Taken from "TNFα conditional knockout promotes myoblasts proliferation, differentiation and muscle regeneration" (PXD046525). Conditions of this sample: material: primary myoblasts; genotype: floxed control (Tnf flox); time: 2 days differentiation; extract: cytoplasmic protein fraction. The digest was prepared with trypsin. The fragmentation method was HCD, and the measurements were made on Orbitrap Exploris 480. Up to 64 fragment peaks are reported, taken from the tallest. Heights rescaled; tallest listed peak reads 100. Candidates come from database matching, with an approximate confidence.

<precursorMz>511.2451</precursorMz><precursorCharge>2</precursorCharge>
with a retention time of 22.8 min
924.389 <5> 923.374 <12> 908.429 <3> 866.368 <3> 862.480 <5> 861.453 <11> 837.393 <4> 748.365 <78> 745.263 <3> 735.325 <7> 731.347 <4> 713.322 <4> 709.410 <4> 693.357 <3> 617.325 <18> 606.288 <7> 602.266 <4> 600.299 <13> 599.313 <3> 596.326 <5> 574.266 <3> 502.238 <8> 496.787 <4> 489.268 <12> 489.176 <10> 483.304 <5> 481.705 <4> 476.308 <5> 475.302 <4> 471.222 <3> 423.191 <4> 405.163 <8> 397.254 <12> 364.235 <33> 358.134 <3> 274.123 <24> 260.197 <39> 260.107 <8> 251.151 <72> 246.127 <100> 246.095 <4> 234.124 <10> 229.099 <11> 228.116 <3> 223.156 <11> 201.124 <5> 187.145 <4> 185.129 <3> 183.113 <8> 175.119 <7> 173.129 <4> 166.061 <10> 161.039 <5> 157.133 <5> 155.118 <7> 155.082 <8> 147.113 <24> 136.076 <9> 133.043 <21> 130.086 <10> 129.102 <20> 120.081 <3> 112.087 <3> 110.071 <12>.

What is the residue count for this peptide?
It has 8 residues.

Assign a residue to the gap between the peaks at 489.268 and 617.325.
The gap equals 128.057 and corresponds to glutamine (Q), which has a residue mass of 128.059.

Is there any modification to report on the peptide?
Yes, carbamidomethylation on C1.

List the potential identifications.
* C(+57.02)LMQNDLK | secure

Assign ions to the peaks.
y1-H2O 129.102, y1-NH3 130.086, a1 133.043, y1 147.113, a2 246.127, internal MQ 260.107, y2 260.197, b2 274.123, internal QND 358.134, b3 405.163, internal QNDL 471.222, internal MQND 489.176, y4 489.268, precursor-H2O++ 502.238, y5-H2O 599.313, y5-NH3 600.299, y5 617.325, y6-NH3 731.347, b6-NH3 745.263, y6 748.365, y7 861.453

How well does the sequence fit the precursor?
The deviation from the calculated m/z of 511.2439 is +2.4 ppm.

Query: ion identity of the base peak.
Peak m/z 246.127 -> a2: the first 2 residues (CL), charge 1+, minus CO.